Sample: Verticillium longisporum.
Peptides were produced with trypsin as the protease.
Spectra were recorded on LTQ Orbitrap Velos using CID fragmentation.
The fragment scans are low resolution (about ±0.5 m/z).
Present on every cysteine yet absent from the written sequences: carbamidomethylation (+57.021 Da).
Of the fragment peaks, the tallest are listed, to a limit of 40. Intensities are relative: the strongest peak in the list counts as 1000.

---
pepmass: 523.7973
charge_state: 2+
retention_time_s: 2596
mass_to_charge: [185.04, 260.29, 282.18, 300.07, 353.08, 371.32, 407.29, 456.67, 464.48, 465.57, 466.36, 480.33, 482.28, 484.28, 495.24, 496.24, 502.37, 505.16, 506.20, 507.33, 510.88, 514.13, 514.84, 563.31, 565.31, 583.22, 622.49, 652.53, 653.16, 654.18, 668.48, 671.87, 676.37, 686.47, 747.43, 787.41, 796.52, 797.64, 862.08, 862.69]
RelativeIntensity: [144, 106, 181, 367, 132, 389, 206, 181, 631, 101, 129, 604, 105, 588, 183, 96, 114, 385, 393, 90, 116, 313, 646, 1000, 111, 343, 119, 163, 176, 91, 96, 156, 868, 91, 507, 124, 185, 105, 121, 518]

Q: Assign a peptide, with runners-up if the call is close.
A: SPDAIVGFIK (99%)

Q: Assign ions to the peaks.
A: 185.04 b(2) | 260.29 y(2) | 282.18 y(5)^2+ or b(3)-H2O | 300.07 b(3) | 353.08 b(4)-H2O | 407.29 y(3) | 480.33 y(9)^2+ | 484.28 b(5) | 514.84 precursor-H2O^2+ | 563.31 y(5) | 565.31 b(6)-H2O | 583.22 b(6) | 676.37 y(6) | 747.43 y(7) | 787.41 b(8)

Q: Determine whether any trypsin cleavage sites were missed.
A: Zero.

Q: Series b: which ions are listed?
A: b2, b3, b5, b6 and b8.